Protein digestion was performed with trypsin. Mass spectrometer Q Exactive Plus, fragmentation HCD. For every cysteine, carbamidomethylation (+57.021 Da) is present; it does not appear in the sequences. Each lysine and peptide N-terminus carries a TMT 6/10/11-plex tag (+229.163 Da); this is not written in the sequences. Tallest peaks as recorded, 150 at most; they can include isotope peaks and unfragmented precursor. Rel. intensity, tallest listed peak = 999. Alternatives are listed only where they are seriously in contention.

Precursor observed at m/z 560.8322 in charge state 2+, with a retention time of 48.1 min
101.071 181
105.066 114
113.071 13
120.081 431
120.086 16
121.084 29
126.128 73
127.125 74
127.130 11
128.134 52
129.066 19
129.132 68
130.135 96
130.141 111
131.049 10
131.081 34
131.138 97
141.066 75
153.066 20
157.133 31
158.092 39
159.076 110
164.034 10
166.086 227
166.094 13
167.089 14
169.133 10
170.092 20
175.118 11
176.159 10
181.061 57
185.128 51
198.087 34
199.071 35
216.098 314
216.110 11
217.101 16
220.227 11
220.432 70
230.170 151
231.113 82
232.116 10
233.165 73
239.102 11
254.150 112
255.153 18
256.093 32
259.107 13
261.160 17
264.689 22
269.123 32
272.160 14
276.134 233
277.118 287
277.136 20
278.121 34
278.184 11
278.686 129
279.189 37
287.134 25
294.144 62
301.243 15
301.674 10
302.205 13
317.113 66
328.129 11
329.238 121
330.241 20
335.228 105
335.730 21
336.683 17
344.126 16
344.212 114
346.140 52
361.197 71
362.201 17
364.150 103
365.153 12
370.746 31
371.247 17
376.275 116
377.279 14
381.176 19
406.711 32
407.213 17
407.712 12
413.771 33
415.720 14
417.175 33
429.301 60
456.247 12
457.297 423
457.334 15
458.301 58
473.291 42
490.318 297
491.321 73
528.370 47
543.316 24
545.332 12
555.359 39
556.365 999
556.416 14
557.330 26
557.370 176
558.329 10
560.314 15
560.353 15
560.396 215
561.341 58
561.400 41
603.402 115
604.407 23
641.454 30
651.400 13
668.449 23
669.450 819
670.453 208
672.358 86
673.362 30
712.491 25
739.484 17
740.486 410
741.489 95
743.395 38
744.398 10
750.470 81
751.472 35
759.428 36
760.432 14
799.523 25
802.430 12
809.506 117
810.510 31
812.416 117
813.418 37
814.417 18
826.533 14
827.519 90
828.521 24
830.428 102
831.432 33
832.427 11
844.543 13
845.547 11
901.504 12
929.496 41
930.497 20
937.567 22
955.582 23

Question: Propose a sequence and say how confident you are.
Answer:
* NLVLASQF, probability 99%

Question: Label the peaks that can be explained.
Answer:
101.071	immonium Q
120.081	immonium F
121.084	immonium F 13C
126.128	reporter
127.125	reporter
127.130	reporter
128.134	reporter
129.132	reporter
130.135	reporter
130.141	reporter
131.081	int. AS-CO
131.138	reporter
141.066	int. AS-H2O
157.133	int. LA-CO
159.076	int. AS
166.086	y1
167.089	y1 13C
185.128	int. LA
198.087	int. SQ-H2O
216.098	int. SQ
217.101	int. SQ 13C
230.170	whole tag
254.150	int. LAS-H2O
255.153	int. LAS-H2O 13C
269.123	int. ASQ-H2O
272.160	int. LAS
276.134	y2-H2O
277.118	y2-NH3
277.136	y2-H2O 13C
278.121	y2-NH3 13C
287.134	int. ASQ
294.144	y2
344.212	b1
364.150	y3-NH3
365.153	y3-NH3 13C
381.176	y3
429.301	a2
457.297	b2
458.301	b2 13C
528.370	a3
556.365	b3
557.370	b3 13C
641.454	a4
669.450	b4
670.453	b4 13C
712.491	a5
740.486	b5
741.489	b5 13C
799.523	a6
809.506	b6-H2O
810.510	b6-H2O 13C
827.519	b6
828.521	b6 13C
937.567	b7-H2O
955.582	b7

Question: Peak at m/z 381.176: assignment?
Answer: Ion: y3. m/z: 381.176. Corresponds to the last 3 residues (SQF), charge 1+.

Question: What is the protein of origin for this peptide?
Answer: Periplasmic [NiFe] hydrogenase large subunit (DQK91_07035, A0A6P1ZIP9), residues 100 to 107.